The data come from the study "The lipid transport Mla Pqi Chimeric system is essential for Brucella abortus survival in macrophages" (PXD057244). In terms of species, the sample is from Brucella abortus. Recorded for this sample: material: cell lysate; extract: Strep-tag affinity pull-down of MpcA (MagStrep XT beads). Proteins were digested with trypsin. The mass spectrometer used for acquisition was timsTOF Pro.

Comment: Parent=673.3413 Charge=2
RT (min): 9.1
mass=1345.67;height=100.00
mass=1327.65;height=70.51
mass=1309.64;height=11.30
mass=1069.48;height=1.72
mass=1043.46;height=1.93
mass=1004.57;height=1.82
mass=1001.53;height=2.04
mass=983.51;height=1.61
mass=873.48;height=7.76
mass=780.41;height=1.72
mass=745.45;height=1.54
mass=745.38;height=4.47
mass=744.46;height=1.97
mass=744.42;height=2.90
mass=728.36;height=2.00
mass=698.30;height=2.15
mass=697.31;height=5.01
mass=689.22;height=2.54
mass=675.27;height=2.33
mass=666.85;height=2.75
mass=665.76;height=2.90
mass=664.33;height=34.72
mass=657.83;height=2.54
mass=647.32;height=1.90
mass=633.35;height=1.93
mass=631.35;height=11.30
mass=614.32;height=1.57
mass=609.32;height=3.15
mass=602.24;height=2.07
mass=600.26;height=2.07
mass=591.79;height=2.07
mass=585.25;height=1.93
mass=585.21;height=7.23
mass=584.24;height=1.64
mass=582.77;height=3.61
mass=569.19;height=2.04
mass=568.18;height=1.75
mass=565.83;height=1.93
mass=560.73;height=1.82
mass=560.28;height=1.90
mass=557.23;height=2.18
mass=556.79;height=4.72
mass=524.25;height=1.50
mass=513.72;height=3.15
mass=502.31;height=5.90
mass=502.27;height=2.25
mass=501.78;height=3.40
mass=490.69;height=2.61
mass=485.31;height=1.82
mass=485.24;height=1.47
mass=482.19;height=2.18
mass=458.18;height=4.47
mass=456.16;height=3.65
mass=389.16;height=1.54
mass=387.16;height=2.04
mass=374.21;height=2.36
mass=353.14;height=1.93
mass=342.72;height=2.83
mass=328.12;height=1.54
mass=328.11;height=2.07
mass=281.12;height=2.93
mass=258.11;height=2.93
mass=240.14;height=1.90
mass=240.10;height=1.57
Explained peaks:
y4	502.31
y5 +E	631.35
y6 +I	744.42
y7 +E	873.48
y8 +Q	1001.53
y10 2+ +SE	609.32
b5	602.24
b9	1043.46
y5-NH3	614.32
y8-H2O	983.51
y9-H2O 2+	556.79
b3-NH3	328.11
b5-H2O	584.24
b5-NH3	585.21
b6-H2O	697.31
b6-NH3	698.30
parent-H2O 2+	664.33
parent	1345.67
int. EAQR	485.24
Best candidate: QSEQEIEAQRK [99%]
PTMs: none
Molecular formula: C54H92N18O22
Calculated monoisotopic mass: 1344.6634 Da
Mass error: +3.5 ppm
Bond coverage: 7 of 10
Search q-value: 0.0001
Residues whose order the peaks leave open: S2-E3, A8-Q9, R10-K11